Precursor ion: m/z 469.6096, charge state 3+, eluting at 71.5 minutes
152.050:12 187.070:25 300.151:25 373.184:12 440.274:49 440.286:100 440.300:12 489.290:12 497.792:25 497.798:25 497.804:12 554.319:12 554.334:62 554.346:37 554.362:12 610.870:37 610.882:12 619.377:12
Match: ADILDPALLRPGR
Match confidence: highly likely, 90%
Other possibilities: none
Mods: none
Elemental formula: C62H107N19O18
Explained intensity: 40%
Bond coverage: 4 of 12
Species: Chlamydomonas reinhardtii
Observed mass: 1405.807 Da
Order not shown by the fragments: A1-D2, P6-R13
Peak assignments: y8^2 = 440.27 | y9^2 +D = 497.79 | y10^2 +L = 554.33 | y11^2 +I = 610.88 | b2 +AD = 187.07 | b3 +I = 300.15

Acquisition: Sample: Chlamydomonas reinhardtii. Proteins were digested with trypsin. Data acquired on TripleTOF 5600.